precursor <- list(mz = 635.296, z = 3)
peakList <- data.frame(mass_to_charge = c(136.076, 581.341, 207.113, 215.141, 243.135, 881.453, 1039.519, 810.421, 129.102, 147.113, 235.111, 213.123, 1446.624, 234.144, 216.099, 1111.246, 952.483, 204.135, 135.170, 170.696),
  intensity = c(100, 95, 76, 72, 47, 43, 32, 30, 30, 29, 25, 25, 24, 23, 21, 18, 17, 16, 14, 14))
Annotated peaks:
147.113	y1 +K
234.144	y2 +S
581.341	y5 +PHL
810.421	y7 +ND
881.453	y8 +A
952.483	y9 +A
1039.519	y10 +S
1446.624	y13 +DYE
243.135	b2 +LE
129.102	y1-H2O
215.141	a2
216.099	NT internal
136.076	immonium Y
Top candidate: LENTDYESAANDPHLSK
Probability correct: 0.99
Modified residues: none
Formula: C80H122N22O32
Calculated monoisotopic mass: 1902.8595 Da
Share of listed intensity explained: 75%
Bond coverage: 9 of 16
Protein match: Acid phosphatase (AO090011000300, Q2U0U6)
Location: 61-77
Taxon: Aspergillus oryzae
Cleavage: one end was not made by the enzyme
Residues the ladder does not order: L1-E2, N3-T4, D5-E7, N11-D12, P13-L15

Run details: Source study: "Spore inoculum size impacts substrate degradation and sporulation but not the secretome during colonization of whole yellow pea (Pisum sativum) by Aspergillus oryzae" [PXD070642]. The study covers Lathyrus oleraceus and Aspergillus oryzae RIB40. Sample details: material: aqueous extract of colonized pea; time: 7 days; medium: whole yellow pea (solid-state fermentation). The enzyme used for digestion was trypsin. The instrument in this experiment was Orbitrap Exploris 480.